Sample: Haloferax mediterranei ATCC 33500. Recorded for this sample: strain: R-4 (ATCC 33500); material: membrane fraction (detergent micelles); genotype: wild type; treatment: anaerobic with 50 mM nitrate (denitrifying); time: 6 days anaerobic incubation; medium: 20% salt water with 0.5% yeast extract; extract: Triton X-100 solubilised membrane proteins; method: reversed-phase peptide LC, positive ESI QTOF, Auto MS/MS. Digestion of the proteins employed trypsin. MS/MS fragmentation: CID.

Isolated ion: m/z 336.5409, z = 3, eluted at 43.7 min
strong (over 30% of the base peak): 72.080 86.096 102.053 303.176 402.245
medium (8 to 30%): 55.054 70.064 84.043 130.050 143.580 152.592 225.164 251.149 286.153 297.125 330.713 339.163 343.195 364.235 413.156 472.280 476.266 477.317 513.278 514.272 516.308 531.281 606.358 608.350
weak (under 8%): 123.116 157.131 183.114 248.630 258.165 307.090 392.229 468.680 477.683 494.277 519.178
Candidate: LHILEVQR
Est. probability: 90%
PTMs: none
Chemical formula: C45H78N14O12
Precursor mass error: +8.4 ppm
Matched intensity: 63%
Bonds covered: 5 of 7
Protein match: 1,4-dihydroxy-2-naphthoyl-CoA synthase (menB, I3R4S7)
Stretches of unproven order: L1-H2, Q7-R8
Matched peaks: imm V (72.080) | y2+ (303.176) | y3+ (402.245) | imm L/I (86.096) | imm E (102.053) | b4+ (477.317) | y4-H2O+ (513.278) | imm E-H2O (84.043) | b5+ (606.358) | y2-NH3+ (286.153) | b3+ (364.235) | y4+ (531.281) | b2+ (251.149) | y2-NH3++ (143.580)